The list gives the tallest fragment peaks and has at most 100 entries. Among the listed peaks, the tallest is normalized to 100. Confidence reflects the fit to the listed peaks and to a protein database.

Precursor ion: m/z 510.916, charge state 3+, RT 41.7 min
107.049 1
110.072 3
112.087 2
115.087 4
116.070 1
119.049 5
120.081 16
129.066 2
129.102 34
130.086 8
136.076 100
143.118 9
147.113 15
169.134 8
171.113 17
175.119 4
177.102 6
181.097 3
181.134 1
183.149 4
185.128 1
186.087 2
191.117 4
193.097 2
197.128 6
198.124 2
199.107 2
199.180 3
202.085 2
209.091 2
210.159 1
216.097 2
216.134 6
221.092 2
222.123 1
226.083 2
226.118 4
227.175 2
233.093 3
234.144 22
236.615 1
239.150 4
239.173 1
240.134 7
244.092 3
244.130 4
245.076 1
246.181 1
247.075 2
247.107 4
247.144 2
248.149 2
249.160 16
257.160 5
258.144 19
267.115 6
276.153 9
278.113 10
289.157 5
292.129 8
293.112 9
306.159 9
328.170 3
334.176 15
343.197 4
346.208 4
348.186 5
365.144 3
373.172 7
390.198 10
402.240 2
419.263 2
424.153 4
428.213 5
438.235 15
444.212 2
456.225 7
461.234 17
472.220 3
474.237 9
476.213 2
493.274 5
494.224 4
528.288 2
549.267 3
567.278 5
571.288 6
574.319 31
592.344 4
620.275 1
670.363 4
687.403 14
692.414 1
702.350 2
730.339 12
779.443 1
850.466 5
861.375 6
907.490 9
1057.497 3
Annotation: 129.102 [y1-H2O] | 130.086 [y1-NH3] | 136.076 [imm. Y] | 147.113 [y1] | 247.075 [b2] | 257.160 [y2-H2O] | 258.144 [y2-NH3] | 328.170 [internal PVM] | 343.197 [internal DKV] | 424.153 [internal MYE] | 438.235 [y3] | 456.225 [b4-H2O] | 472.220 [y7-NH3(2+)] | 474.237 [b4] | 549.267 [y4-H2O] | 567.278 [y4] | 571.288 [b5] | 620.275 [b10-NH3(2+)] | 670.363 [b6] | 730.339 [y5] | 861.375 [y6] | 1057.497 [y8]
Candidate peptides:
1. MDKVPVMYEYQK, firm, 99%
Mods: none | Formula: C69H107N15O20S2 | Backbone bonds with an ion: 8 of 11 | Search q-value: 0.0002 | Protein: Putative plasmid stability protein (BG04_5842, A0A0B6AL39) | Organism: Priestia megaterium
Further peaks fit a co-eluting peptide: LGYILANEK (2+), giving 171.113 [b2] | 276.153 [y2] | 334.176 [b3] | 390.198 [y3] | 461.234 [y4] | 574.319 [y5] | 687.403 [y6] | 850.466 [y7] | 907.490 [y8]

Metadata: Organism(s): Priestia megaterium NBRC 15308 = ATCC 14581. Experimental condition: strain: NBRC 15308 (ATCC 14581). Digest: trypsin. Instrument of acquisition: Q Exactive.